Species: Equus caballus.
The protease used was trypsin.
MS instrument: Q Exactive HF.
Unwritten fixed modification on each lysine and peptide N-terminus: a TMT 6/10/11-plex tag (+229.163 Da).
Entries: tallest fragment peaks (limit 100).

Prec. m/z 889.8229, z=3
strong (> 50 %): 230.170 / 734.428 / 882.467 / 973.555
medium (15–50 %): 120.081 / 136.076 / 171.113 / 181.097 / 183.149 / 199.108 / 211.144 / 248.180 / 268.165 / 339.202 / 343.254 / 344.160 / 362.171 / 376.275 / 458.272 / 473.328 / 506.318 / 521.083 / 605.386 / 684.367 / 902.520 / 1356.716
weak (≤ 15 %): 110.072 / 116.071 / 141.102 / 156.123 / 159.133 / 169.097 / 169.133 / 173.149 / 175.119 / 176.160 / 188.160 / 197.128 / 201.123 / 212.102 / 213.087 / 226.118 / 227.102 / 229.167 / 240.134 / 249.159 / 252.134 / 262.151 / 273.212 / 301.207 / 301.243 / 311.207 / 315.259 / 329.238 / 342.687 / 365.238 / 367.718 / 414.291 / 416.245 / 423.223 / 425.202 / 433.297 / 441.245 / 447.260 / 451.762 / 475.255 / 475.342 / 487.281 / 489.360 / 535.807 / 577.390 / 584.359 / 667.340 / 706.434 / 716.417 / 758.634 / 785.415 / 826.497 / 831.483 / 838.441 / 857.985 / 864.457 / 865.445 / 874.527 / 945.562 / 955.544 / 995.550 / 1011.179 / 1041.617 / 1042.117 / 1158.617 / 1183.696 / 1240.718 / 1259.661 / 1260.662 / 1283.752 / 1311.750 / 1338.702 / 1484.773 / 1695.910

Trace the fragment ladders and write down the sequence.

Neutral mass 2666.447 Da (precursor m/z 889.8229, 3+).

y series, read from the C-terminus, beginning at water plus a proton (19.018):
y1 175.119: +156.101 = R
y2 262.151: +87.032 = S
y4 458.272: +196.121 = a gap (could be P + V, in either order)
y6 684.367: +226.095 = a gap (could be E + P, in either order)
y7 785.415: +101.048 = T
y8 882.467: +97.052 = P
y9 995.550: +113.083 = L/I
y10 1158.617: +163.067 = Y
y11 1259.661: +101.044 = T
y12 1356.716: +97.055 = P
y? 1484.773: +128.057 = a gap (could be Q, or A + G, in either order)
MH+ exceeds the last y ion by 1182.68, corresponding to a stretch of undetermined residues

From the N-terminus, the b series, with one proton (1.007) as its origin:
b1 343.254: +342.247 = L/I with the terminal +229.16
b2 506.318: +163.064 = Y
b3 605.386: +99.068 = V
b4 734.428: +129.042 = E
b5 831.483: +97.055 = P
b6 902.520: +71.037 = A
b7 973.555: +71.035 = A
b9 1183.696: +210.141 = a gap (could be L/I + P, in either order)
b10 1240.718: +57.022 = G
b11 1311.750: +71.032 = A

That gives LYVEPAA[gap 210.141]GAPTYLPT[gap 226.095][gap 196.121]SR; these steps do not settle the rest. Read L as L or I.

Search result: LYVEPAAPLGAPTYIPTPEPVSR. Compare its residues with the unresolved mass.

PL weighs 210.137, for the gap of 210.141.
PE weighs 226.095, for the gap of 226.095.
PV weighs 196.121, for the gap of 196.121.
The peptide's calculated mass is 2666.452 Da.

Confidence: confident, 99%
Labelled peaks:
ion	m/z
y1	175.12
y2	262.15
y4	458.27
y6	684.37
y6²⁺	342.69
y7	785.42
y8	882.47
y9	995.55
y10	1158.62
y11	1259.66
y12	1356.72
y14	1484.77
b1	343.25
b2	506.32
b3	605.39
b4	734.43
b5	831.48
b6	902.52
b7	973.56
b9	1183.70
b10	1240.72
b11	1311.75
y4-NH3	441.25
y6-NH3	667.34
y8-H2O	864.46
y8-NH3	865.45
y12-H2O	1338.70
b4-H2O	716.42
b7-H2O	955.54
a1	315.26
a3	577.39
a4	706.43
a6	874.53
a7	945.56
a11	1283.75
PA-CO internal	141.10
PA internal	169.10
PV-CO internal	169.13
LG internal	171.11
PT-H2O internal	181.10
PL-CO internal	183.15
PV internal	197.13
PT internal	199.11
PL internal	211.14
GAP internal	226.12
EP internal	227.10
PAA internal	240.13
PLG internal	268.17
APLG internal	339.20
PTY-H2O internal	344.16
PTY internal	362.17
PEPV internal	423.22
PTPE internal	425.20
PTYI internal	475.26
imm(Y)	136.08
cleaved tag	230.17
y11 iso1	1260.66